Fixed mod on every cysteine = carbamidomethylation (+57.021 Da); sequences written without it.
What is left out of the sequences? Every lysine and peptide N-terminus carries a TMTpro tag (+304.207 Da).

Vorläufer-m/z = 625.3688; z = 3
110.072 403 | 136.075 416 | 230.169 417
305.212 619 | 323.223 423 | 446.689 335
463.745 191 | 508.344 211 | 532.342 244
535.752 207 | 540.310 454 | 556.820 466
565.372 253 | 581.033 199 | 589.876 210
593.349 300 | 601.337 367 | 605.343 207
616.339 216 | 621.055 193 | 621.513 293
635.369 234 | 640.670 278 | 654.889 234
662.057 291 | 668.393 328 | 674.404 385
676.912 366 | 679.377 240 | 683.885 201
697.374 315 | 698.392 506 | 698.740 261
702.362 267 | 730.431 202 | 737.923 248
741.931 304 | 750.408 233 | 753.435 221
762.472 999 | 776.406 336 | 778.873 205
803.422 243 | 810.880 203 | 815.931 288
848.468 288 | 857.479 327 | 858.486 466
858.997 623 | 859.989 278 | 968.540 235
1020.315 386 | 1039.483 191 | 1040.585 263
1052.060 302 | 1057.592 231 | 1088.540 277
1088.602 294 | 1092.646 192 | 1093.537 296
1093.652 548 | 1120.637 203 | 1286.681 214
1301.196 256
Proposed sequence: SCQKPVDK (0.90)
PTMs: only the fixed ones | Formula: C63[13C]21H143N15[15N]6O23S | Calculated monoisotopic mass: 1873.0913 Da | Bond coverage: 4 of 7 | Protein match: Protein ARV1 (ARV1, Q9H2C2) | Protein positions: 60-67 | Protein's organism: Homo sapiens | Precursor neutral mass: 1873.085 Da
Matched peaks: 305.212 is tag ion, 556.820 is b4 2+, 605.343 is b5 2+, 654.889 is b6 2+, 741.931 is y7 2+, 762.472 is y4

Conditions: Sample species: Homo sapiens. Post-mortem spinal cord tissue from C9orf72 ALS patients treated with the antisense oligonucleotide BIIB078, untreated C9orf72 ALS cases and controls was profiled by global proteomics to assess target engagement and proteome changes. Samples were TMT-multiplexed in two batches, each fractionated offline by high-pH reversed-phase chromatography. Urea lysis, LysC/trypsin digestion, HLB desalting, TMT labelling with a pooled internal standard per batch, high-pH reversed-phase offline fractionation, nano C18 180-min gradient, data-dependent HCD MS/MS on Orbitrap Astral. The sample: run type: fraction series; material: spinal cord tissue; extract: high-pH reversed-phase peptide fraction; fraction: 05. Cleaved with trypsin. Data were collected with HCD fragmentation on Orbitrap Astral.